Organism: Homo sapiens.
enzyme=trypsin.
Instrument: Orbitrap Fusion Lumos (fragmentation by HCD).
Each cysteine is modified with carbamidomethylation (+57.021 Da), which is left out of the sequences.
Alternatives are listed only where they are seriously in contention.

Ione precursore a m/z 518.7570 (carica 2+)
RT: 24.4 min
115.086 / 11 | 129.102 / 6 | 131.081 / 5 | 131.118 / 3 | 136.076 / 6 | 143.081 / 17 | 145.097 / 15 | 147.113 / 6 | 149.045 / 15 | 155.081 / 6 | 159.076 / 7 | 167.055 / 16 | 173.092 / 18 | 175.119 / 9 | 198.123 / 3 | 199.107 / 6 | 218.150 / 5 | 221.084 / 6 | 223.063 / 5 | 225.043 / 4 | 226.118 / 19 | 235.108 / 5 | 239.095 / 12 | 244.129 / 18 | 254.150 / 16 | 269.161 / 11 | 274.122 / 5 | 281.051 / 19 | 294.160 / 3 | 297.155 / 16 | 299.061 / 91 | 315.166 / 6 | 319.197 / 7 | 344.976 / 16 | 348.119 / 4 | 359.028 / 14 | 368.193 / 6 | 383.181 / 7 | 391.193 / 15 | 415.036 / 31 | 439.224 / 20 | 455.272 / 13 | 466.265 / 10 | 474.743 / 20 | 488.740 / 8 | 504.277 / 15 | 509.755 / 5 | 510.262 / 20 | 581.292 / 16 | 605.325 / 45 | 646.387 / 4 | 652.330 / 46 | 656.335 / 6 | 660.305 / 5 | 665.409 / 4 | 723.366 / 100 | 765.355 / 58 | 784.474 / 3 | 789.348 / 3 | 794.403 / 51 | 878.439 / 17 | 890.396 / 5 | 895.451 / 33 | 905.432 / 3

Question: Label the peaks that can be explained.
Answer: 175.119: y1 | 391.193: y3 | 504.277: y4 | 605.325: y5 | 765.355: y6 | 383.181: y6^2+ | 878.439: y7 | 159.076: b2 | 244.129: y4-17^2+ | 294.160: y5-18^2+ | 254.150: b3-18 | 131.081: a2 | 509.755: prec-18^2+

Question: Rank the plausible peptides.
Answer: GTLCTISER (very strong)

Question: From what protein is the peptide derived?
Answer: Adenylate cyclase type 7 (ADCY7, P51828), residues 652 to 660.

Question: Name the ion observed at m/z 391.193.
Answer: m/z 391.193 is y3: the last 3 residues (SER), charge 1+.

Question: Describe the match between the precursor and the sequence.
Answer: theoretical_mz=518.7582; error=-2.4 ppm.

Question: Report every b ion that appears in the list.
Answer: b2.